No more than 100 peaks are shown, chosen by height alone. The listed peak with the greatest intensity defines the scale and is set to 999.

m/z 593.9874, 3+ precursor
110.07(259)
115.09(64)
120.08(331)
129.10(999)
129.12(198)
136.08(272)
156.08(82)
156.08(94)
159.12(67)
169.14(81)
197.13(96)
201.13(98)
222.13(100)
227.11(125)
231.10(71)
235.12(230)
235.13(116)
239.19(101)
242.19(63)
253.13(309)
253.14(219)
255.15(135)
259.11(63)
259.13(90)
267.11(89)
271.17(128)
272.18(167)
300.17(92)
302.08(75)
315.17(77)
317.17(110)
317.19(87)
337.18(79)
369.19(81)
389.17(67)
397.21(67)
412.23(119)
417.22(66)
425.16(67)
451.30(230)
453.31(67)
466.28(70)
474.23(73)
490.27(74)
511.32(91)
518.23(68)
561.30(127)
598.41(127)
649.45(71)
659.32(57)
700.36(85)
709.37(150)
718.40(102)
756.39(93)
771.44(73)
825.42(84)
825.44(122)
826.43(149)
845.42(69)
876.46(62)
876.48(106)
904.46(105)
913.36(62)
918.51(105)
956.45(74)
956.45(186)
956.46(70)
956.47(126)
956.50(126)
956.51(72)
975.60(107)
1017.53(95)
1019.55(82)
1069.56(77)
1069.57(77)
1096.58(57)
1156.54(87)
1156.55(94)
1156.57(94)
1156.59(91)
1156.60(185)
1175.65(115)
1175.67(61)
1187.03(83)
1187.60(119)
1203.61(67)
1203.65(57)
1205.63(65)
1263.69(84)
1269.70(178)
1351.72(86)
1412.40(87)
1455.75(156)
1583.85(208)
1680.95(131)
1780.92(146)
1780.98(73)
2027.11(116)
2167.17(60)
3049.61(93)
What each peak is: 156.08 is y1 | 253.13 is y2 | 825.42 is y7 | 956.46 is y8 | 1069.56 is y9 | 1156.57 is y10 | 1455.75 is y12 | 1583.85 is y13 | 197.13 is b2 | 235.12 is y2-H2O
Leading candidate: VPKWISIMTERSVPH 90%
Mods: none
Formula: C81H130N22O21S
Explained intensity: 12%
Bond coverage: 8 of 14
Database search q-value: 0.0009
Stretches of unproven order: V1-P2, W4-I5, T9-V13

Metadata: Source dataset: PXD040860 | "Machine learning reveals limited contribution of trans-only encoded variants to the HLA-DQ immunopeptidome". organism=Homo sapiens. Recorded for this sample: run type: fraction series; strain: IHW09090; material: HLA-homozygous B lymphoblastoid cells; medium: RPMI with 15% fetal bovine serum and sodium pyruvate; extract: HLA-DQ-bound peptides (SPVL3 antibody affinity eluate); fraction: RP-HPLC fraction 24. Digestion protocol: none (no protease). Mass spectrometer: TripleTOF 5600.